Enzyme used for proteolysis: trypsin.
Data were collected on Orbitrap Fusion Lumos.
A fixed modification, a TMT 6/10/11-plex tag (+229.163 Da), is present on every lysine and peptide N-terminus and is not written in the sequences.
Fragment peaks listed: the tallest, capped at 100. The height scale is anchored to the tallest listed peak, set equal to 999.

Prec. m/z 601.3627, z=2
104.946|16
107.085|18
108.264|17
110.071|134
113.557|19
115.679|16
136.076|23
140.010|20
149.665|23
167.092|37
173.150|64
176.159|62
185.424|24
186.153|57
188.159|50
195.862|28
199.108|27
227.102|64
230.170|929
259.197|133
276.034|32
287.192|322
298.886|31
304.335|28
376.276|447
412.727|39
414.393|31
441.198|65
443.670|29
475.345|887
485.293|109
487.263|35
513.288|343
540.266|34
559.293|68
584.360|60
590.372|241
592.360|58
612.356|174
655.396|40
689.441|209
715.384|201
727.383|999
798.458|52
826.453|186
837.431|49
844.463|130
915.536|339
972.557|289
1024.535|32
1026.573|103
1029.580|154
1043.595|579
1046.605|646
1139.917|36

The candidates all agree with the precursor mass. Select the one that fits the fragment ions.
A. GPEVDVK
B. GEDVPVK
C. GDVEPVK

GPEVDVK (A).

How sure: 98%
Explained peaks:
ion	m/z
b5	727.383
whole tag	230.170
y2	475.345
y1	376.276
b3	513.288
y6	915.536
b1	287.192
y3	590.372
y4	689.441
b6	826.453
b4	612.356
a1	259.197
a3	485.293
int PEVD	441.198
int PE	227.102
a4	584.360
parent-H2O++	592.360
a6	798.458
int PEVDV	540.266
int PE-CO	199.108